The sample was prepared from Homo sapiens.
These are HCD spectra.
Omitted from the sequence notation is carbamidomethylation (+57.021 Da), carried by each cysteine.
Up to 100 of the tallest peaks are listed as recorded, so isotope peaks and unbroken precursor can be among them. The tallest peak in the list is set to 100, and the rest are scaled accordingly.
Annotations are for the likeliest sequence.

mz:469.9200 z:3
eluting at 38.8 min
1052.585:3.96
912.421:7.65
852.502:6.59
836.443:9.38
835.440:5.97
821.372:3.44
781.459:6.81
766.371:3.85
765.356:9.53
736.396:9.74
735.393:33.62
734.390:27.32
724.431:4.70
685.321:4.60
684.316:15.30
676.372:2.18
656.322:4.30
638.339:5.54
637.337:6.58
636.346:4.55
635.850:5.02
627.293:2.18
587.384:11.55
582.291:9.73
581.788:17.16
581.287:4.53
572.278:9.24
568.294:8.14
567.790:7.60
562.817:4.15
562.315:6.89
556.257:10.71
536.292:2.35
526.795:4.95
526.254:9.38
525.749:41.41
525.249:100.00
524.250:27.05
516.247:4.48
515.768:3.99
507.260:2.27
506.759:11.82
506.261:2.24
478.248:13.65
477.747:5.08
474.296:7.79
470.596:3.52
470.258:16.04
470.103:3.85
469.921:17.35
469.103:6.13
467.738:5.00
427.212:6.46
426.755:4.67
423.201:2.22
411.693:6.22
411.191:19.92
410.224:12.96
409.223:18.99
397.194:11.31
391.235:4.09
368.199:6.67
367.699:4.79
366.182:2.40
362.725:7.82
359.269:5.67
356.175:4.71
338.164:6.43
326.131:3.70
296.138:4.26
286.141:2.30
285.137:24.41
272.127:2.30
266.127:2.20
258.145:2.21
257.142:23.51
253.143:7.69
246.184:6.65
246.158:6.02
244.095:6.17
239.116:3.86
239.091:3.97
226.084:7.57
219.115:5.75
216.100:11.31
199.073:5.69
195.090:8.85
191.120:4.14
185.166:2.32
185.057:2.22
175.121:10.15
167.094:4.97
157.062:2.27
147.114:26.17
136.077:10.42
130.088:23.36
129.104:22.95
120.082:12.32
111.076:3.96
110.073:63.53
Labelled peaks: 147.114 is y1 | 246.184 is y2 | 359.269 is y3 | 474.296 is y4 | 587.384 is y5 | 362.725 is y6^2 | 781.459 is y7 | 391.235 is y7^2 | 852.502 is y8 | 426.755 is y8^2 | 1052.585 is y10 | 526.795 is y10^2 | 562.315 is y11^2 | 635.850 is y12^2 | 285.137 is b2 | 356.175 is b3 | 427.212 is b4 | 556.257 is b5 | 627.293 is b6 | 684.316 is b7 | 821.372 is b8 | 411.191 is b8^2 | 467.738 is b9^2 | 525.249 is b10^2 | 581.788 is b11^2 | 129.104 is y1-H2O | 130.088 is y1-NH3 | 338.164 is b3-H2O | 516.247 is b10-H2O^2 | 257.142 is a2 | 656.322 is a7 | 469.921 is prec^3 | 167.094 is internal GH-CO | 191.120 is internal FA-CO | 195.090 is internal GH | 219.115 is internal FA | 266.127 is internal AGH | 272.127 is internal AAE | 366.182 is internal HID | 423.201 is internal GHID | 110.073 is immonium H | 120.082 is immonium F | 111.076 is immonium H isotope | 258.145 is a2 isotope | 286.141 is b2 isotope | 411.693 is b8^2 isotope | 470.258 is prec^3 isotope | 470.596 is prec^3 2nd isotope | 525.749 is b10^2 isotope | 526.254 is b10^2 2nd isotope | 562.817 is y11^2 isotope | 582.291 is b11^2 isotope | 636.346 is y12^2 isotope | 685.321 is b7 isotope
Likeliest peptide: HFAAEAGHIDIVK
Confidence in the match: very high, 99%
Molecular formula: C64H98N18O18
Theoretical neutral mass: 1406.7306 Da
Share of listed intensity explained: 63%
From protein: Protein fem-1 homolog B (FEM1B, Q9UK73)
Residues: 192-204
Taxon: Homo sapiens
Measured neutral mass: 1406.738 Da
Order taken from the database: none